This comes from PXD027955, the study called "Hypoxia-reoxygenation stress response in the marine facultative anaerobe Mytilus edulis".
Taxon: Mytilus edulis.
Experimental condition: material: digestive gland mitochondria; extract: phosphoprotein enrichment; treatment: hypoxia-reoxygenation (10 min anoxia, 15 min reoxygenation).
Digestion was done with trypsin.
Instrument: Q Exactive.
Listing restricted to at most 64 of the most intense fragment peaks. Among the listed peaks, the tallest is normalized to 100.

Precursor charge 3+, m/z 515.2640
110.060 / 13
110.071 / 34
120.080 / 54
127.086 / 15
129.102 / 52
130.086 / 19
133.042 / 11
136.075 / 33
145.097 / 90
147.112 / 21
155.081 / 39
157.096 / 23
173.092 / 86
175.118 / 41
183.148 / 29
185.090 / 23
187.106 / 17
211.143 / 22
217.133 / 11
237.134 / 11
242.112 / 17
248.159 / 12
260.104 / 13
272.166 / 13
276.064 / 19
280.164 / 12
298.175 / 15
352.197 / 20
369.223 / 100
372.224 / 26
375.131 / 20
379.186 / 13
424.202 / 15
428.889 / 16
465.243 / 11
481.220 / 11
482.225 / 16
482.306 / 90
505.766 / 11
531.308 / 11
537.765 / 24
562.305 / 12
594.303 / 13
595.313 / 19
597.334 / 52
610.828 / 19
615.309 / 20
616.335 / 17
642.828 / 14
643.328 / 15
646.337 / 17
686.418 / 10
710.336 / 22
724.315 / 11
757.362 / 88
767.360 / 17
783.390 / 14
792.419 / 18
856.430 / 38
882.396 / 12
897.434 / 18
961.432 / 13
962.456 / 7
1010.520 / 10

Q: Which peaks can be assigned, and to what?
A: {"147.112": "y1 +K", "248.159": "y2 +T", "482.225": "y4 +SM(ox)", "595.313": "y5 +L", "710.336": "y6 +D", "424.202": "y7²⁺ +H", "961.432": "y8 +N", "481.220": "y8²⁺", "537.765": "y9²⁺ +L", "594.303": "y10²⁺ +L", "642.828": "y11²⁺ +P", "428.889": "y11³⁺", "173.092": "b2 +AT", "129.102": "y1-H2O", "130.086": "y1-NH3", "531.308": "y5-CH4SO", "646.337": "y6-CH4SO", "783.390": "y7-CH4SO", "897.434": "y8-CH4SO", "1010.520": "y9-CH4SO", "505.766": "y9-CH4SO²⁺", "562.305": "y10-CH4SO²⁺", "610.828": "y11-CH4SO²⁺", "155.081": "b2-H2O", "242.112": "b3-H2O", "145.097": "a2", "280.164": "int(SPL-H2O)", "298.175": "int(SPL)", "110.071": "Imm-H", "643.328": "y11²⁺ isotope"}

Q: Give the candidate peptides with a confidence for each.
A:
- ATSPLLNHDLSM(ox)TK (99%)
Likely interfering peptide: TAVC(cam)DIPPR, 2+, precursor 514.76. Ions: y1 175.118, y3 369.223, y4 482.306, y5 597.334, y6 757.362, y7 856.430